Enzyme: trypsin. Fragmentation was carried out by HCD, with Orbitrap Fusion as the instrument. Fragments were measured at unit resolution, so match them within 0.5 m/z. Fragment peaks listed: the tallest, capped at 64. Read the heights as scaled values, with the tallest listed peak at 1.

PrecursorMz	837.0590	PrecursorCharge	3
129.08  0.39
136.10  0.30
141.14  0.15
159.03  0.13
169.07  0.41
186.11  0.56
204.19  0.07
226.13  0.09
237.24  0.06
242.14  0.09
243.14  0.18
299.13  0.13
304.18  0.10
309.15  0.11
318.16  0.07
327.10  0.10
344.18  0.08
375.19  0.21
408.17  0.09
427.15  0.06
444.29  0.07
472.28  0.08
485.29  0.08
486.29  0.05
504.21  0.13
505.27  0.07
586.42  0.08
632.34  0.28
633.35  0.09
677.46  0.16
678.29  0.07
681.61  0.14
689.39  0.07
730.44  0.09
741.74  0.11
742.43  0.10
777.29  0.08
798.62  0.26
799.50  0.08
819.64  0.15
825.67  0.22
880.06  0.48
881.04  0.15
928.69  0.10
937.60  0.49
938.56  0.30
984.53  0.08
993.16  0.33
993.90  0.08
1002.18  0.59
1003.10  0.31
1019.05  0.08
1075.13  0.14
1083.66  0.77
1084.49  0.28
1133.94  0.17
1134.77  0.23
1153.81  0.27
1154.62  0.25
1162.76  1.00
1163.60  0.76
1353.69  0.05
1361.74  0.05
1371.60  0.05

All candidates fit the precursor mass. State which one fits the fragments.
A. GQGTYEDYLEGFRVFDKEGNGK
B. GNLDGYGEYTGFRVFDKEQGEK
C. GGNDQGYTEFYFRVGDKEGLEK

Result: A, GQGTYEDYLEGFRVFDKEGNGK. Matched b and y ions: 21 for A, 1 for B and 4 for C.

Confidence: 0.99
Interpreted peaks:
129.08 y1-H2O
136.10 immonium Y
169.07 b2-NH3
186.11 b2
204.19 y2
226.13 b3-NH3
243.14 b3
318.16 y3
327.10 b4-NH3
344.18 b4
375.19 y4
504.21 y5
632.34 y6
633.35 y6 M+1
677.46 y12 2+
730.44 y7-NH3
741.74 y13 2+
798.62 y14 2+
880.06 y15 2+
928.69 y16-H2O 2+
937.60 y16 2+
993.16 y17-H2O 2+
1002.18 y17 2+
1083.66 y18 2+
1133.94 y19 2+
1153.81 b20 2+ or y20-H2O 2+
1162.76 y20 2+
1353.69 y12